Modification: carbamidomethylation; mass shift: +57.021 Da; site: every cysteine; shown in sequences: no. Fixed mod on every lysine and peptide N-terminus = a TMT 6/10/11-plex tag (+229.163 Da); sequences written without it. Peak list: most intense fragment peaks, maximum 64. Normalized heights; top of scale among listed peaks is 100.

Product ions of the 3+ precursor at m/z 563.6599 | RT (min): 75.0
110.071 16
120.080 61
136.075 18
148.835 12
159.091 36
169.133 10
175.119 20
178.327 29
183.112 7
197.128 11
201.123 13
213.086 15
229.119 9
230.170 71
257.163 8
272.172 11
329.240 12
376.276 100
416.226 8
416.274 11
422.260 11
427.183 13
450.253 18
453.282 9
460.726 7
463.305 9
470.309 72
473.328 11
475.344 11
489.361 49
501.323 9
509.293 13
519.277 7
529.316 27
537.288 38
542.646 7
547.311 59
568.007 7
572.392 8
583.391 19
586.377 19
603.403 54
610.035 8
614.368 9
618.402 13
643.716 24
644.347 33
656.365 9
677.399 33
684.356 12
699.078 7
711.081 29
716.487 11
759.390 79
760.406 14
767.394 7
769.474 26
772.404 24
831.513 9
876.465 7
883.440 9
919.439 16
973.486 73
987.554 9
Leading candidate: VSMPDVDLNLK
Probability correct: 0.99
Monoisotopic mass: 1687.9584 Da | Mass error: -0.3 ppm | Backbone bonds with an ion: 9 of 10 | Source protein: Neuroblast differentiation-associated protein AHNAK (AHNAK, Q09666) | Position in protein: 1781-1791 | Species: Homo sapiens | Observed mass: 1687.958 Da
Peak labels: whole tag = 230.170; b1+ = 329.240; y1+ = 376.276; b2+ = 416.274; int PDVD = 427.183; y2+ = 489.361; b3+ = 547.311; y3-NH3+ = 586.377; y3+ = 603.403; y4+ = 716.487; b5+ = 759.390; y5+ = 831.513; b7+ = 973.486

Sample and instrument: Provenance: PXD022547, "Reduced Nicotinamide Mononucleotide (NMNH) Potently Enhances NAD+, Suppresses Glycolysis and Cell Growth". Sample species: Homo sapiens. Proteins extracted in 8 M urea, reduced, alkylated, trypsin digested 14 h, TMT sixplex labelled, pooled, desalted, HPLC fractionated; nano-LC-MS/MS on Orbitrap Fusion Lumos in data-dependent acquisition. Recorded for this sample: material: cultured cells. Digestion enzyme: trypsin. The spectra come from Orbitrap Fusion Lumos, and fragmentation was by HCD.